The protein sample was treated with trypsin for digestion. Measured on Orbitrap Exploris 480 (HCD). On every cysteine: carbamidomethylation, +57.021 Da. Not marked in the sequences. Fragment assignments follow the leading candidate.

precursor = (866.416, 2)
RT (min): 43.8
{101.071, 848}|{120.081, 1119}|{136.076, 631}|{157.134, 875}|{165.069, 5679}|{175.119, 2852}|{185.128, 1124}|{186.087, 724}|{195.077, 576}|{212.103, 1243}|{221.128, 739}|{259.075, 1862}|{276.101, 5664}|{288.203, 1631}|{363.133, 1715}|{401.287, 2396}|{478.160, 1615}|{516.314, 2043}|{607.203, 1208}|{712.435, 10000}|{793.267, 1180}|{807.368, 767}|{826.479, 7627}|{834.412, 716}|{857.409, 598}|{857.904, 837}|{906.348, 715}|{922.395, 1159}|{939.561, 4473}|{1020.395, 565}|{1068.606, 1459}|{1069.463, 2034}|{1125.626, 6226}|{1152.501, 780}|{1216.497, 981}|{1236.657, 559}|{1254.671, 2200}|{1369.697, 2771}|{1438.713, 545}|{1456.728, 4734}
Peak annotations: 175.119 y(1) +R, 288.203 y(2) +L, 401.287 y(3) +I, 516.314 y(4) +D, 712.435 y(6) +PV, 826.479 y(7) +N, 939.561 y(8) +I, 1068.606 y(9) +E, 1125.626 y(10) +G, 1254.671 y(11) +E, 1369.697 y(12) +D, 1456.728 y(13) +S, 276.101 b(2) +M[Oxidation]Q, 363.133 b(3) +S, 478.160 b(4) +D, 607.203 b(5) +E, 793.267 b(7) +GE, 906.348 b(8) +I, 1020.395 b(9) +N, 1236.657 y(11)-H2O, 1438.713 y(13)-H2O, 212.103 b(2)-CH4SO, 259.075 b(2)-NH3, 834.412 precursor-CH4SO 2+, 857.409 precursor-H2O 2+, 857.904 precursor-NH3 2+, 101.071 Imm-Q
Match: M[Oxidation]QSDEGEINPVDILR 0.99
Share of listed intensity explained: 80%
Measured neutral mass: 1730.817 Da
Order not fixed by the main ion series: M1-Q2, P10-V11